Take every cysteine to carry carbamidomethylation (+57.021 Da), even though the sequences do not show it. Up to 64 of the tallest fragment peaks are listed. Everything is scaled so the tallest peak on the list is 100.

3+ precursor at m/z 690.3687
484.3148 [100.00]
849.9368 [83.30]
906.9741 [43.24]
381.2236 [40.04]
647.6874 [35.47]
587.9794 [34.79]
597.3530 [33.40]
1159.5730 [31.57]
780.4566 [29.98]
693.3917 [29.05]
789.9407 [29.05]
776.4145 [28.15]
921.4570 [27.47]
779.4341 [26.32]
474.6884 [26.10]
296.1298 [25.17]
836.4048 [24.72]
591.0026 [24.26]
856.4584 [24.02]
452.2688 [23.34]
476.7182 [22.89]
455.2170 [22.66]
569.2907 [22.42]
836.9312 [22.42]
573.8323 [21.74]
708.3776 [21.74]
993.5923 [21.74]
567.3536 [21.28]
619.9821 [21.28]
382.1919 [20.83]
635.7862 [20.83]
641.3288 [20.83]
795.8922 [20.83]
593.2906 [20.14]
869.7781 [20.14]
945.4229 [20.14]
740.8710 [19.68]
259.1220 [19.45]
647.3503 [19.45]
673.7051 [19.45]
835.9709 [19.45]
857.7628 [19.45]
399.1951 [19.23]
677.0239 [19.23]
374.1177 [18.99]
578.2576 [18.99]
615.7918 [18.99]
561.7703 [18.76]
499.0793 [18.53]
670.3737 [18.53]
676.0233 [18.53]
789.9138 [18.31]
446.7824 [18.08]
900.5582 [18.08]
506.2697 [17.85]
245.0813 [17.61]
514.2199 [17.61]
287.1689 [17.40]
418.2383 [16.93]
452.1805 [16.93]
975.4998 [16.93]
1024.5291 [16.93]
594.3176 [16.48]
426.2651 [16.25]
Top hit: [Acetyl]-SKIFEDNSLTIGHTPLVR
ID confidence: about even, 45%
Other candidates: SK[Acetyl]IFEDNSLTIGHTPLVR [about even, 40%]
Neutral mass: 2068.084 Da
Interpreted peaks, assuming the first: y(4) (484.3148), y(15)++ (849.9368), y(7)-H2O++ (381.2236), y(11)++ (597.3530), b(10)-H2O (1159.5730), y(14)++ (776.4145), y(9) (993.5923), y(5)-H2O (567.3536), b(8)-H2O (945.4229), b(5) (647.3503)

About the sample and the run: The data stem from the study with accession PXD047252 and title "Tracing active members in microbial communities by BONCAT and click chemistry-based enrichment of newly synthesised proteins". Species listed for the study: Saccharomyces cerevisiae and Escherichia coli str. K-12 substr. W3110. The digestion used trypsin. What were the spectra measured on? Bruker Daltonics timsTOF series.